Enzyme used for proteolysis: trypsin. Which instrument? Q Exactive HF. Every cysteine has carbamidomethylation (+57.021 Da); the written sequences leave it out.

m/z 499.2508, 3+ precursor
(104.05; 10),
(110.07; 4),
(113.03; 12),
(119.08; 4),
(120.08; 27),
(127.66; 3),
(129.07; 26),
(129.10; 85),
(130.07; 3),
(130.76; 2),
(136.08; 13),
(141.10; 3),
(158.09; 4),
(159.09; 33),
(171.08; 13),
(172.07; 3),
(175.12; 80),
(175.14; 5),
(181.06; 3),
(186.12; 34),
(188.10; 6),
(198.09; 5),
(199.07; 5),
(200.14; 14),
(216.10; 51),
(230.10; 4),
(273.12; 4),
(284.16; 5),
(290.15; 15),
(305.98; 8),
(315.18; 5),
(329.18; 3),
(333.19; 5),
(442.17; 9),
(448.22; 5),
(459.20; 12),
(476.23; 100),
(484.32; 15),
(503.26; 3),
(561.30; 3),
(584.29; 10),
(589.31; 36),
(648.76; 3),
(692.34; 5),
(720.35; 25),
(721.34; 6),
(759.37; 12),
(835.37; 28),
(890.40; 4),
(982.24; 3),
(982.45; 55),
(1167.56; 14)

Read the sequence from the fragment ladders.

The precursor ion at m/z 499.2508 carries charge 3+, so its neutral mass is 1494.731 Da.

y series | from C-terminus | start H2O + H+ (19.018):
y1 175.12: +156.10 = R
y2 290.15: +115.03 = D
y3 476.23: +186.08 = W
y4 589.31: +113.08 = L/I
y5 720.35: +131.04 = M
y6 835.37: +115.02 = D
y7 982.45: +147.08 = F
y9 1167.56: +185.11 = a gap (could be G + K, in either order)
Interval from the last y ion to the full peptide (MH+): 328.18 = a gap (residues unknown)

b series, read from the N-terminus, beginning at a proton (1.007):
b2 216.10: +215.09 = a gap (could be N + T, or Q + S, in either order)
b3 329.18: +113.08 = L/I

Together the steps give {215.09}L{185.11}FDMLWDR, with each open stretch written as its mass. Each L may be isoleucine.

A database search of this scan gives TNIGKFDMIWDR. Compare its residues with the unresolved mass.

TN accounts for the 215.09 gap (calc. 215.091).
GK accounts for the 185.11 gap (calc. 185.116).
Total: 1494.729 Da calculated, 1494.731 Da from the precursor.

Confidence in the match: very strong
Fragment annotation: imm. M 104.05 | imm. F 120.08 | y1-NH3 158.09 | imm. W 159.09 | y1 175.12 | GK internal 186.12 | a2 188.10 | b2-H2O 198.09 | b2-NH3 199.07 | b2 216.10 | y3-NH3^2 230.10 | y2-NH3 273.12 | y2 290.15 | b3 329.18 | GKF internal 333.19 | GKFD internal 448.22 | y3-NH3 459.20 | y3 476.23 | y9^2 584.29 | y4 589.31 | y5 720.35 | b7-NH3 759.37 | y6 835.37 | b8-NH3 890.40 | y7 982.45 | y9 1167.56